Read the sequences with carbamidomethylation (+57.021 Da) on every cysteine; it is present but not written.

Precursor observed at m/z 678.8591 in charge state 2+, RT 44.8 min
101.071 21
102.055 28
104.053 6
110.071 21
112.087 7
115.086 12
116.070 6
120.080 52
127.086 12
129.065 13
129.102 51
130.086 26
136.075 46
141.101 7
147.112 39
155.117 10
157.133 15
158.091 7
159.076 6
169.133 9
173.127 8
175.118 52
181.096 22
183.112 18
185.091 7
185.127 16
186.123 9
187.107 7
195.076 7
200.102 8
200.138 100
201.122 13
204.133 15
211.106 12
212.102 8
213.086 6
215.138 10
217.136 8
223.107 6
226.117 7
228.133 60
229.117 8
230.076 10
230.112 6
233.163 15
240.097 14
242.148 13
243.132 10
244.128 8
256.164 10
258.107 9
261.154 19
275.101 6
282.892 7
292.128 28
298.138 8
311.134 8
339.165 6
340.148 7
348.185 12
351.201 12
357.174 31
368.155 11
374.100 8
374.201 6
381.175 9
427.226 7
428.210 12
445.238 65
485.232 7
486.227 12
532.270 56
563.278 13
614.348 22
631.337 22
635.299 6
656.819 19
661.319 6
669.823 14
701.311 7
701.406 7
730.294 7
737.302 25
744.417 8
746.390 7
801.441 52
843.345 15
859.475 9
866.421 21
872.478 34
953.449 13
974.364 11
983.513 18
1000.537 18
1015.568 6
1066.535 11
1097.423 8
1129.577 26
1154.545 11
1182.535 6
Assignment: NLEQAGLVSPSNK 99%
Molecular formula: C57H97N17O21 | Precursor error: -0.6 ppm | Matched intensity: 46% | Bonds covered: 11 of 12 | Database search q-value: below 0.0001 | From protein: IQ motif containing GTPase activating protein 2 (IQGAP2, A0A671TM12) | Position in protein: 1469-1481 | Taxon: Sparus aurata | Measured neutral mass: 1355.704 Da
Fragment annotation: 101.071 immonium Q; 102.055 immonium E; 129.102 y1-H2O; 130.086 y1-NH3; 147.112 y1; 200.138 a2; 211.106 b2-NH3; 228.133 b2; 242.148 int(AGL); 244.128 y2-NH3; 261.154 y2; 339.165 b3-H2O; 340.148 b3-NH3; 348.185 y3; 357.174 b3; 427.226 y4-H2O; 428.210 y4-NH3; 445.238 y4; 485.232 b4; 532.270 y5; 631.337 y6; 744.417 y7; 801.441 y8; 872.478 y9; 983.513 y10-NH3; 1000.537 y10; 1129.577 y11

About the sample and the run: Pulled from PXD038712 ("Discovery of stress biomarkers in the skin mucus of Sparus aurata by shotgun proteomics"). The sample was prepared from Sparus aurata. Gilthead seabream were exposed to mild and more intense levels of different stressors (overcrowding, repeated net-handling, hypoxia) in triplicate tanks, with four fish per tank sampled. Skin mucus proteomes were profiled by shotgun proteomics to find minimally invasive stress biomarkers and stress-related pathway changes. The sample: material: skin mucus; treatment: hypoxia. The protein sample was treated with trypsin for digestion. Spectrometer: Q Exactive.